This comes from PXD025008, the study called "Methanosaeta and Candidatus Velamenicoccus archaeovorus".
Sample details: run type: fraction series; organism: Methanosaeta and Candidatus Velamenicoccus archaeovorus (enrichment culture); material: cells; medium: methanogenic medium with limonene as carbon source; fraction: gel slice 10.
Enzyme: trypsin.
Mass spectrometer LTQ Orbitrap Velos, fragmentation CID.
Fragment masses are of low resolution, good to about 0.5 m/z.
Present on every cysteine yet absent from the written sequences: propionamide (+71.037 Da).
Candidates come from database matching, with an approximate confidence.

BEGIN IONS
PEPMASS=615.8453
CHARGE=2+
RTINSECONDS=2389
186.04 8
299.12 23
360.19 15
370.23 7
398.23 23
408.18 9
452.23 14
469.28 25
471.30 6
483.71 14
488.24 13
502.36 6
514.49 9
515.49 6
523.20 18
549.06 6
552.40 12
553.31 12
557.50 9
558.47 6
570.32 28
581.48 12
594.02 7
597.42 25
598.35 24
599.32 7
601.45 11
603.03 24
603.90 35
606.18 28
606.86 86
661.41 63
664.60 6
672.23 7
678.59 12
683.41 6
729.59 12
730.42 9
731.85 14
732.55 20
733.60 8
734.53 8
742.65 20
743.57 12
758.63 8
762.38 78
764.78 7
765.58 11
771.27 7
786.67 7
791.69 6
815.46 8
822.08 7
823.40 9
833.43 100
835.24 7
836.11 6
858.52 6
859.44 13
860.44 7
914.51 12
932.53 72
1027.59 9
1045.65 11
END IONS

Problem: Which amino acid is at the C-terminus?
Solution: Residue: lysine (K).

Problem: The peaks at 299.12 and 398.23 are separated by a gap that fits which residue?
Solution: The match is valine (V): gap 99.11, residue mass 99.07.

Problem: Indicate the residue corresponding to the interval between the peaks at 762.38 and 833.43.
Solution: Spacing 71.05 -> alanine (A), residue mass 71.04.

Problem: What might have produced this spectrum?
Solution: ANIVATPGVGFGK [secure]

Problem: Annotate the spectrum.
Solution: 408.18 (y4+), 661.41 (y7+), 762.38 (y8+), 833.43 (y9+), 932.53 (y10+), 1045.65 (y11+), 186.04 (b2+), 299.12 (b3+), 398.23 (b4+), 469.28 (b5+), 570.32 (b6+), 823.40 (b9+), 1027.59 (b11+), 815.46 (y9-H2O+), 914.51 (y10-H2O+), 452.23 (b5-NH3+), 552.40 (b6-H2O+), 370.23 (a4+), 606.86 (precursor-H2O++)